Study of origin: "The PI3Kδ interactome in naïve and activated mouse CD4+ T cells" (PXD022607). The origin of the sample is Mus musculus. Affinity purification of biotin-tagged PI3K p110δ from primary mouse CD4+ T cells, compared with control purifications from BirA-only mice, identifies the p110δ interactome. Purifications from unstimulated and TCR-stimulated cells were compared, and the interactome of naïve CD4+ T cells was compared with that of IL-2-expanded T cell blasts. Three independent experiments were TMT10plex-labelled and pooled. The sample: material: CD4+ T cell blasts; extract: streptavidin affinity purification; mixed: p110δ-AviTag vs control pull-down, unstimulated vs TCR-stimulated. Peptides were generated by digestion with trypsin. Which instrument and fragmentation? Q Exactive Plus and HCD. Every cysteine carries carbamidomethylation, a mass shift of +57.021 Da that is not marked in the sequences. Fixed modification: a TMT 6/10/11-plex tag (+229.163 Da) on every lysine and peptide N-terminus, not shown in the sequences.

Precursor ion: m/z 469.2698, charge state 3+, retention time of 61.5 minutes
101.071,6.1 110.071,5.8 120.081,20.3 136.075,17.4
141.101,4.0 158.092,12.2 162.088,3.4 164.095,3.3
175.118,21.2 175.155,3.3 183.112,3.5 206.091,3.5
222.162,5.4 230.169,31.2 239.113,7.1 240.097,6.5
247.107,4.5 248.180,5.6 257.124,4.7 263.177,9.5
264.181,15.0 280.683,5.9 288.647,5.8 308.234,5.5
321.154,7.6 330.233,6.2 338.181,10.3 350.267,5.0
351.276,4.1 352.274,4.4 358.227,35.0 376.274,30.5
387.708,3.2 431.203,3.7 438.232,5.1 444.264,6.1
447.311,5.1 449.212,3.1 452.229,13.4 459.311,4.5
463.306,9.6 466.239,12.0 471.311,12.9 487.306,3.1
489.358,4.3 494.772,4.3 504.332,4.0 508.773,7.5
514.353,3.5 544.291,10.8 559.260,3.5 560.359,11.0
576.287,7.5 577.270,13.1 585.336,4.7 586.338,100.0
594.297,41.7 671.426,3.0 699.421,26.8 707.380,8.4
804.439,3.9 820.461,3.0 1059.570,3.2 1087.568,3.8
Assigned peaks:
- b3, 586.338
- y4, 594.297
- b1, 358.227
- whole tag, 230.169
- b4, 699.421
- y1, 175.118
- Imm-Y, 136.075
- y4-NH3, 577.270
- b2, 471.311
- y1-NH3, 158.092
- y3, 466.239
- y2, 338.181
- y5, 707.380
- y2-NH3, 321.154
- y4-H2O, 576.287
- a1, 330.233
- Imm-Q, 101.071
- QQ internal, 257.124
- y3-NH3, 449.212
- a4, 671.426
- y6, 820.461
Rank 1: QIDLIQQYR, probability 99%
PTMs: only the fixed ones
Theoretical neutral mass: 1404.7928 Da
Mass error: -3.7 ppm
Explained intensity: 58%
Backbone bonds with an ion: 8 of 8
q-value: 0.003
Taxon: Mus musculus
Measured neutral mass: 1404.788 Da
Order not fixed by the main ion series: none